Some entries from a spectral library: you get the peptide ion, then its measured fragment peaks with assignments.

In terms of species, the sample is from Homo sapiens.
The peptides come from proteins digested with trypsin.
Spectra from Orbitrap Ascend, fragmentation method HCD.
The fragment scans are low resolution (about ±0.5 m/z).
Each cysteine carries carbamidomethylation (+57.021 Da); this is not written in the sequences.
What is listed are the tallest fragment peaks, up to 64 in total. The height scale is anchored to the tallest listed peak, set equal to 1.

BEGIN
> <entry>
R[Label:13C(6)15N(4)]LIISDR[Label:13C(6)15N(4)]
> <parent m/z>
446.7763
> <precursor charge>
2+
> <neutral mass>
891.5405
ProductMz,rel. int.,Ion
109.98,0.12,
120.11,0.30,
122.13,0.18,
129.09,0.19,
130.13,0.15,
136.13,0.33,
137.08,0.11,
143.11,0.38,
144.11,0.11,
149.12,0.11,
162.04,0.18,
167.09,0.23,y1-H2O+
173.13,0.27,
179.06,0.26,
185.13,0.98,y1+
193.11,0.20,
195.12,0.13,
199.14,0.13,
201.20,0.11,
207.08,0.57,
217.11,0.17,
234.14,0.27,
235.13,0.14,
256.39,0.15,
282.09,0.15,
294.11,0.15,
343.04,0.19,
354.54,0.17,
359.10,0.15,
360.18,0.13,
361.15,0.29,
365.26,0.11,a3+
367.52,0.18,
369.18,0.12,y3-H2O+
375.23,0.12,b3-H2O+
393.29,0.14,b3+
415.30,0.18,
424.31,0.13,
428.68,0.16,
437.80,1.00,precursor-H2O++
478.33,0.15,
486.26,0.23,
490.25,0.14,
506.31,0.19,b4+
512.36,0.12,
518.24,0.15,
557.32,0.23,
559.30,0.21,
575.47,0.12,b5-H2O+
593.43,0.16,b5+
613.38,0.34,y5+
615.30,0.36,
625.40,0.11,
636.43,0.12,
647.39,0.14,
658.44,0.60,
672.38,0.13,
690.45,0.19,b6-H2O+
692.36,0.12,
708.44,0.71,b6+
722.45,0.40,
726.47,0.46,y6+
779.43,0.25,
829.56,0.25,
END
Confidence: 99%

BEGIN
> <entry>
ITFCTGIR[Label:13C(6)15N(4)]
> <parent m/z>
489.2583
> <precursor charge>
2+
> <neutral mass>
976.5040
ProductMz,rel. int.,Ion
120.07,0.22,imm. F
129.15,0.04,
131.12,0.03,
136.08,0.04,
137.08,0.02,
142.09,0.11,
143.16,0.03,
152.03,0.02,
155.13,0.02,
165.10,0.06,
167.05,0.02,
169.09,0.02,
175.95,0.02,
185.09,0.10,y1+
187.17,0.22,a2+
193.14,0.02,
197.09,0.05,b2-H2O+
215.13,0.10,b2+
221.07,0.14,
249.10,0.04,
262.05,0.03,
280.06,0.02,
292.22,0.02,
298.16,0.02,y2+
299.19,0.02,
308.28,0.05,
319.08,0.03,
327.86,0.03,
344.12,0.04,b3-H2O+
355.17,0.07,y3+
371.28,0.02,
373.26,0.03,
382.12,0.07,
400.92,0.03,
409.21,0.03,
411.28,0.03,
432.49,0.03,
436.18,0.02,
438.22,0.03,y4-H2O+
456.27,0.26,y4+
466.14,0.02,
504.26,0.04,b4-H2O+
507.36,0.03,
516.37,0.02,
558.42,0.05,
588.26,0.02,
598.28,0.04,y5-H2O+
616.35,0.56,y5+
617.46,0.03,y5+ isotope
652.28,0.03,a6+
658.35,0.02,
659.48,0.10,
672.43,0.03,
745.36,0.05,y6-H2O+
751.40,0.04,
763.44,1.00,y6+
764.38,0.04,y6+ isotope
793.44,0.03,b7+
819.51,0.05,
820.40,0.03,
846.41,0.07,y7-H2O+
864.47,0.76,y7+
865.62,0.04,y7+ isotope
874.49,0.05,
END
Confidence: 99%

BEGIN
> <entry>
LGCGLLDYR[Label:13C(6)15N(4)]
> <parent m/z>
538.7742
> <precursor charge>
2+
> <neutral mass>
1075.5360
ProductMz,rel. int.,Ion
120.06,0.30,
129.11,0.04,
133.03,0.21,
136.05,0.06,imm. Y
143.07,0.16,a2+
157.16,0.13,
171.14,0.12,b2+
173.16,0.05,
183.11,0.08,
185.03,0.21,y1+
187.15,0.07,
199.14,0.06,
211.08,0.05,
218.06,0.09,
233.14,0.09,
244.10,0.04,
275.10,0.07,
287.11,0.05,
303.19,0.09,a3+
305.14,0.11,
330.13,0.06,y2-H2O+
331.08,0.23,b3+
332.15,0.10,
348.19,0.94,y2+
360.17,0.06,a4+
371.16,0.04,
375.40,0.07,
376.29,0.04,
384.18,0.04,
388.14,0.06,b4+
399.20,0.06,
444.56,0.05,
446.37,0.04,
453.69,0.13,y7++
456.11,0.04,
463.23,0.22,y3+
473.20,0.11,y8-H2O++ or a5+
474.77,0.05,
484.29,0.08,
499.17,0.07,
501.34,0.05,b5+
517.26,0.53,
529.91,0.04,precursor-H2O++
558.27,0.04,y4-H2O+
576.33,0.39,y4+
605.52,0.04,
629.00,0.14,
630.43,0.04,
632.29,0.23,
644.46,0.10,
678.57,0.04,
689.38,0.24,y5+
702.55,0.06,
731.44,0.07,
745.44,0.18,
746.45,0.83,y6+
749.38,0.04,
750.58,0.06,
751.49,0.04,
774.44,0.06,
878.49,0.06,
892.48,0.28,b8+
906.50,0.27,y7+
963.53,1.00,y8+
END
Confidence: 99%

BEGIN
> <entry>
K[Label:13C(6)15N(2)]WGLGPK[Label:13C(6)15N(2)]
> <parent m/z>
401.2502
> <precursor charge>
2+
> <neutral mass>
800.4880
ProductMz,rel. int.,Ion
120.15,0.35,
127.06,0.18,
129.10,0.49,
130.09,0.31,
136.06,0.21,
137.09,0.62,y1-H2O+
143.04,0.19,
144.08,0.19,
155.17,0.51,y1+
157.10,0.22,
158.06,0.19,
159.05,0.22,imm. W
173.08,0.23,
175.13,0.74,
181.02,0.16,
183.08,0.19,
184.21,0.19,
185.09,0.45,
187.07,0.22,
195.09,0.16,
197.05,0.15,
199.17,0.40,
200.08,0.55,
201.07,0.18,
212.05,0.16,
212.95,0.17,
215.17,0.18,
227.34,0.18,
230.02,0.18,
232.06,0.41,
252.23,0.37,y2+
269.24,0.15,
271.03,0.17,
291.05,0.26,
309.15,0.41,y3+
315.03,0.20,
316.10,0.16,
323.11,0.18,b2+
324.04,0.15,
325.16,0.17,
337.22,0.15,
345.18,0.81,
346.16,0.28,
357.12,0.17,
369.16,0.17,
380.06,0.15,
383.18,0.20,
392.23,0.30,precursor-H2O++
442.39,0.17,
458.35,0.26,
463.37,0.18,
479.27,0.75,y5+
532.26,0.18,
550.59,0.15,
564.28,0.17,
572.31,0.40,
573.28,0.22,
574.37,0.24,
575.43,0.23,
665.43,1.00,y6+
672.40,0.27,
673.40,0.80,
688.40,0.26,
702.34,0.30,
END
Confidence: 99%